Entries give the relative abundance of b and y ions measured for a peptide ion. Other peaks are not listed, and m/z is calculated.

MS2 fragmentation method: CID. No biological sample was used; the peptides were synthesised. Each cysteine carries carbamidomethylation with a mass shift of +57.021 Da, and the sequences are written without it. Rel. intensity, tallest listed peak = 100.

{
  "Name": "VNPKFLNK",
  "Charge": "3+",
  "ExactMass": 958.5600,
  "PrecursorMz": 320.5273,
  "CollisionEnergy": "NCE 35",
  "masses": [147.11, 214.12, 261.16, 373.73, 374.24, 430.75, 521.31],
  "heights": [3, 21, 4, 100, 42, 21, 3],
  "assignment": ["y1", "b2", "y2", "y6 2+", "y3", "y7 2+", "y4"]
}

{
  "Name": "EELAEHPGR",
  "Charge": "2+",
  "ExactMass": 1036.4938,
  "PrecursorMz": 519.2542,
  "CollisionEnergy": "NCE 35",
  "masses": [175.12, 232.14, 233.63, 259.09, 298.15, 329.19, 333.67, 355.16, 372.18, 390.21, 403.69, 432.20, 443.21, 454.73, 466.25, 572.26, 595.29, 666.33, 709.32, 779.42, 806.37, 863.39, 908.46],
  "heights": [12, 5, 3, 19, 3, 100, 14, 5, 12, 77, 5, 4, 9, 21, 79, 12, 54, 54, 38, 27, 2, 9, 1],
  "assignment": ["y1", "y2", "y4 2+", "b2", "y5 2+", "y3", "y6 2+", "b6 2+", "b3", "y7 2+", "b7 2+", "b8 2+", "b4", "y8 2+", "y4", "b5", "y5", "y6", "b6", "y7", "b7", "b8", "y8"]
}

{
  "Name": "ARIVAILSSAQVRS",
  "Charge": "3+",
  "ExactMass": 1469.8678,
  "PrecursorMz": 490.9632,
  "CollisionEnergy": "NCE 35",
  "masses": [228.15, 245.14, 262.15, 280.66, 312.71, 324.18, 341.23, 361.22, 367.69, 369.26, 412.77, 424.24, 440.30, 456.29, 511.34, 555.84, 560.32, 565.83, 605.37, 622.37, 624.42, 647.35, 683.42, 734.38, 737.50, 824.54, 847.46],
  "heights": [2, 2, 8, 2, 4, 4, 1, 14, 11, 29, 15, 9, 2, 100, 4, 10, 15, 1, 15, 4, 19, 11, 58, 16, 10, 3, 2],
  "assignment": ["b2", "y4 2+", "y2", "y5 2+", "b6 2+", "y6 2+", "b3", "y3", "y7 2+", "b7 2+", "b8 2+", "y8 2+", "b4", "b9 2+", "b5", "b11 2+", "y5", "y11 2+", "b12 2+", "y12 2+", "b6", "y6", "b13 2+", "y7", "b7", "b8", "y8"]
}

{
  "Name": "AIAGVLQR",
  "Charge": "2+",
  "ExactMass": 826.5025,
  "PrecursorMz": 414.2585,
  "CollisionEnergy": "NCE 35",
  "masses": [175.12, 185.13, 256.17, 286.68, 303.18, 313.19, 322.20, 378.74, 515.33, 525.34, 572.35, 643.39, 653.40],
  "heights": [10, 34, 10, 2, 9, 5, 23, 3, 7, 7, 26, 100, 4],
  "assignment": ["y1", "b2", "b3", "y5 2+", "y2", "b4", "y6 2+", "y7 2+", "y4", "b6", "y5", "y6", "b7"]
}

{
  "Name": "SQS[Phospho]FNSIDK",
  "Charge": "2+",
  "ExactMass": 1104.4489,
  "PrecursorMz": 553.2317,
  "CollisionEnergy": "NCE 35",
  "masses": [216.10, 262.14, 375.22, 383.10, 462.26, 509.72, 530.16, 576.30, 644.21, 723.37, 731.24, 844.32, 890.37, 959.35],
  "heights": [46, 22, 10, 9, 26, 8, 8, 43, 8, 46, 2, 4, 100, 10],
  "assignment": ["b2", "y2", "y3", "b3", "y4", "y8 2+", "b4", "y5", "b5", "y6", "b6", "b7", "y7", "b8"]
}

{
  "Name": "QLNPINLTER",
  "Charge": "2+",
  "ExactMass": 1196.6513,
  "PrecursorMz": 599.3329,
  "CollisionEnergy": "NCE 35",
  "masses": [242.15, 304.16, 356.19, 373.21, 405.21, 421.74, 478.76, 518.29, 632.34, 842.47, 956.52, 1069.60],
  "heights": [23, 9, 14, 5, 32, 50, 27, 23, 55, 100, 45, 5],
  "assignment": ["b2", "y2", "b3", "y6 2+", "y3", "y7 2+", "y8 2+", "y4", "y5", "y7", "y8", "y9"]
}

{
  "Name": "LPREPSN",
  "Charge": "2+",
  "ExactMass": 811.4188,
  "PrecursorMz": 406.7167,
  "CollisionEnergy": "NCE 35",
  "masses": [133.06, 211.14, 248.65, 297.17, 317.15, 340.69, 350.17, 446.19, 496.29, 593.34, 602.29, 680.37, 699.34],
  "heights": [18, 7, 2, 9, 11, 31, 100, 2, 11, 7, 24, 29, 36],
  "assignment": ["y1", "b2", "b4 2+", "b5 2+", "y3", "b6 2+", "y6 2+", "y4", "b4", "b5", "y5", "b6", "y6"]
}

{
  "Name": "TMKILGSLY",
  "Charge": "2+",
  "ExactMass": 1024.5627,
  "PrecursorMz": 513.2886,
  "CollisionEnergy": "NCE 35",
  "masses": [182.08, 233.10, 295.17, 361.19, 366.21, 382.20, 422.75, 439.22, 462.76, 474.27, 552.30, 587.36, 644.38, 665.39, 731.41, 793.48, 844.50, 924.52],
  "heights": [44, 20, 23, 6, 3, 4, 35, 36, 3, 15, 14, 61, 10, 11, 22, 70, 100, 1],
  "assignment": ["y1", "b2", "y2", "b3", "b7 2+", "y3", "b8 2+", "y4", "y8 2+", "b4", "y5", "b5", "b6", "y6", "b7", "y7", "b8", "y8"]
}

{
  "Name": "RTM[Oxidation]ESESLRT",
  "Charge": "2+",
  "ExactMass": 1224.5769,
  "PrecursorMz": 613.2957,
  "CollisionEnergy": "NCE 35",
  "masses": [276.17, 389.25, 405.19, 476.28, 484.72, 534.23, 535.25, 553.77, 605.33, 621.27, 692.36, 750.31, 821.40, 837.34, 950.42, 968.44, 1069.48],
  "heights": [3, 3, 3, 81, 14, 39, 11, 100, 28, 3, 50, 58, 8, 19, 22, 3, 11],
  "assignment": ["y2", "y3", "b3", "y4", "y8 2+", "b4", "y9 2+", "b9 2+", "y5", "b5", "y6", "b6", "y7", "b7", "b8", "y8", "y9"]
}

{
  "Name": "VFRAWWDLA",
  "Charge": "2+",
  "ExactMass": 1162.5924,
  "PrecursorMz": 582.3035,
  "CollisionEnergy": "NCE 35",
  "masses": [203.14, 247.14, 318.17, 403.25, 423.72, 474.28, 481.24, 504.25, 537.78, 660.36, 761.36, 846.44, 917.46, 961.47],
  "heights": [4, 2, 2, 4, 2, 5, 8, 23, 100, 13, 2, 13, 2, 16],
  "assignment": ["y2", "b2", "y3", "b3", "b6 2+", "b4", "b7 2+", "y4", "b8 2+", "b5", "y6", "b6", "y7", "b7"]
}

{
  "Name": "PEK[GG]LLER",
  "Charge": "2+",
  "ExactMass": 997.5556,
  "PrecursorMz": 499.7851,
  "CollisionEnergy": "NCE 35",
  "masses": [175.12, 227.10, 304.16, 348.21, 386.74, 417.25, 451.26, 469.24, 530.33, 582.32, 695.41, 772.47, 824.45, 901.51],
  "heights": [29, 23, 36, 2, 17, 42, 10, 42, 68, 21, 22, 100, 33, 25],
  "assignment": ["y1", "b2", "y2", "b5 2+", "y5 2+", "y3", "y6 2+", "b3", "y4", "b4", "b5", "y5", "b6", "y6"]
}

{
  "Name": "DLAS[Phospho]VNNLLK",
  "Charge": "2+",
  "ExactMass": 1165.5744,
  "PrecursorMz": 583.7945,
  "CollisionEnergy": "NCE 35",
  "masses": [229.12, 260.20, 300.16, 301.19, 350.72, 373.28, 434.22, 467.15, 469.74, 487.32, 526.28, 566.22, 601.37, 680.27, 700.44, 794.31, 867.43, 907.39, 938.47, 1020.48],
  "heights": [22, 9, 12, 1, 2, 8, 4, 6, 28, 16, 35, 100, 51, 5, 11, 7, 29, 11, 31, 8],
  "assignment": ["b2", "y2", "b3", "y5 2+", "y6 2+", "y3", "y7 2+", "b4", "y8 2+", "y4", "y9 2+", "b5", "y5", "b6", "y6", "b7", "y7", "b8", "y8", "b9"]
}

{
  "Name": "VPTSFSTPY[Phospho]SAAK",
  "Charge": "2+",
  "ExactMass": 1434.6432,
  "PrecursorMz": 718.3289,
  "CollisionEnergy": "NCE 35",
  "masses": [289.19, 298.18, 358.65, 376.22, 385.21, 409.18, 452.69, 526.23, 532.28, 569.74, 619.31, 620.27, 668.79, 817.41, 904.38, 1051.45, 1060.44, 1138.48, 1147.47, 1218.51, 1239.53, 1289.54, 1336.58],
  "heights": [2, 6, 5, 4, 6, 1, 2, 3, 23, 2, 14, 7, 100, 44, 83, 28, 2, 28, 3, 2, 23, 7, 2],
  "assignment": ["y3", "b3", "y6 2+", "y4", "b4", "y7 2+", "y8 2+", "y9 2+", "b5", "y10 2+", "b6", "y11 2+", "y12 2+", "b8", "y8", "y9", "b9", "y10", "b10", "b11", "y11", "b12", "y12"]
}

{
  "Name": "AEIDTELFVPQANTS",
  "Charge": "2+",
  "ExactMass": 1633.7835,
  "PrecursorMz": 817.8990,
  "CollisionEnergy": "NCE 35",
  "masses": [429.20, 530.25, 617.29, 659.29, 716.36, 772.37, 863.43, 919.44, 976.51, 1018.51, 1105.55],
  "heights": [1, 1, 100, 9, 38, 8, 7, 38, 9, 97, 1],
  "assignment": ["b4", "b5", "y6", "b6", "y7", "b7", "y8", "b8", "y9", "b9", "y10"]
}